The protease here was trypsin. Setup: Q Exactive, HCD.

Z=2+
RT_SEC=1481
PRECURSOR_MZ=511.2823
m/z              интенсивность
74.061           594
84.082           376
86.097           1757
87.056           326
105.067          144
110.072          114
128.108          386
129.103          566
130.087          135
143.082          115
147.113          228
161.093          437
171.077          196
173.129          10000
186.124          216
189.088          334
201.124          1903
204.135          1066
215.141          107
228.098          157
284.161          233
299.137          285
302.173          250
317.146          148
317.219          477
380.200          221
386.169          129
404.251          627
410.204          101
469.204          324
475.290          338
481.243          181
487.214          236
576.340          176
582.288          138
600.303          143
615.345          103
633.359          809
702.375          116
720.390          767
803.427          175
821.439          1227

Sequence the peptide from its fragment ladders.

The precursor's neutral mass is 1020.550 Da, given m/z 511.2823 and charge 2+.

y series, reading in from the C-terminus, initial value water plus a proton (19.018):
y1 147.113: +128.095 = K
y2 204.135: +57.022 = G
y3 317.219: +113.084 = L/I
y4 404.251: +87.032 = S
y5 475.290: +71.039 = A
y6 576.340: +101.050 = T
y7 633.359: +57.019 = G
y8 720.390: +87.031 = S
y9 821.439: +101.049 = T
The last y ion falls 200.12 short of MH+, which corresponds to a gap that fits L/I + S, or T + V (order open)

b series | from N-terminus | start H+ (1.007):
b2 201.124: +200.117 = a gap that fits L/I + S, or T + V (order open)
b3 302.173: +101.049 = T

Sequence with mass gaps: (200.117 Da)TSGTASLGK. I and L are not distinguished.

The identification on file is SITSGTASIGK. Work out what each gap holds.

SI accounts for the 200.117 gap (calc. 200.116).
Its calculated mass is 1020.545 Da, and the precursor gives 1020.550.

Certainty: high
Peak annotations:
mz,ion
147.113,y1
204.135,y2
317.219,y3
404.251,y4
475.290,y5
576.340,y6
633.359,y7
720.390,y8
821.439,y9
201.124,b2
302.173,b3
129.103,y1-H2O
130.087,y1-NH3
186.124,y2-H2O
615.345,y7-H2O
702.375,y8-H2O
803.427,y9-H2O
284.161,b3-H2O
600.303,b7-H2O
173.129,a2
161.093,internal TS-CO
171.077,internal TS-H2O
189.088,internal TS
215.141,internal IT
317.146,internal SGTA
74.061,immonium T
84.082,immonium K-NH3
86.097,immonium L/I